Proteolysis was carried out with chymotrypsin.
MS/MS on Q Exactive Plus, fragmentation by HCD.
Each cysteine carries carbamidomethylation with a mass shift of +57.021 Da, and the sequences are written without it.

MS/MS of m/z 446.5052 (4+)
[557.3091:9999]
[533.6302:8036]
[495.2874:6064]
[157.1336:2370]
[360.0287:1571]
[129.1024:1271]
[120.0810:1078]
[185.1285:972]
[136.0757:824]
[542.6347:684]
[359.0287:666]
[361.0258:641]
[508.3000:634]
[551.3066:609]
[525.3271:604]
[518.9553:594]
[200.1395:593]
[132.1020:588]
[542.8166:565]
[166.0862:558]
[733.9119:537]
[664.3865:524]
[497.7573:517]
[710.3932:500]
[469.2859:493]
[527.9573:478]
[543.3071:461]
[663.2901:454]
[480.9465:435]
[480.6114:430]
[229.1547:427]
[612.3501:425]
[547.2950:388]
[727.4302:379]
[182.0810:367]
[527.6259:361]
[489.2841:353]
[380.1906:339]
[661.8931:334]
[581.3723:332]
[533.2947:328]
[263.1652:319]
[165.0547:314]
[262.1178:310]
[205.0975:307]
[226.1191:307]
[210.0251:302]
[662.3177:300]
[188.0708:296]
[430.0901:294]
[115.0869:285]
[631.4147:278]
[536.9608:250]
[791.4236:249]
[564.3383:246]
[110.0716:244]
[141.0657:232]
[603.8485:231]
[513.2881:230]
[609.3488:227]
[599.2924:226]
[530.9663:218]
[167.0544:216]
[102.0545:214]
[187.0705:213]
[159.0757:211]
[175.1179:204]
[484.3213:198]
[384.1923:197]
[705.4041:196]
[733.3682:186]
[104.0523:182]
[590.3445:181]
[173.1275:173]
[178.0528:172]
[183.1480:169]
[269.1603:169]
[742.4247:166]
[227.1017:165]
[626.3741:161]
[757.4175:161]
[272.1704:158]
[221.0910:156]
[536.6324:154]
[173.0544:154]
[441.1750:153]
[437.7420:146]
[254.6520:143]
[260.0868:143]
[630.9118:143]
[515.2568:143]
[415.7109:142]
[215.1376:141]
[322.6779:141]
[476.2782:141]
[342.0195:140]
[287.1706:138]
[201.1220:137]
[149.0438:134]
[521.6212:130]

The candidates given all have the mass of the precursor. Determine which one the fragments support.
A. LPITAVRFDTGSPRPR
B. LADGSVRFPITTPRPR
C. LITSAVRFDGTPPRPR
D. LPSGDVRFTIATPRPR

Candidate B, LADGSVRFPITTPRPR. Matching b and y ions: 7 for A, 15 for B, 6 for C and 7 for D.

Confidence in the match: near certain
Labelled peaks: 120.0810 [immonium F], 157.1336 [a2], 159.0757 [internal AD-CO], 173.0544 [internal DG], 175.1179 [y1], 185.1285 [b2], 187.0705 [internal AD], 215.1376 [internal IT], 254.6520 [y4-NH3 2+], 260.0868 [internal DGS], 263.1652 [y4 2+], 272.1704 [y2], 469.2859 [y8 2+], 476.2782 [y12 3+], 495.2874 [y13 3+], 508.3000 [y4-NH3], 525.3271 [y4], 533.6302 [y14 3+], 536.9608 [b15 3+], 542.8166 [y9 2+], 557.3091 [y15 3+], 609.3488 [y5-NH3], 612.3501 [y10-NH3 2+], 626.3741 [y5], 661.8931 [y11-NH3 2+], 705.4041 [y12-NH3 2+], 710.3932 [y6-NH3], 727.4302 [y6], 733.9119 [y13-NH3 2+], 742.4247 [y13 2+], 791.4236 [y14-NH3 2+]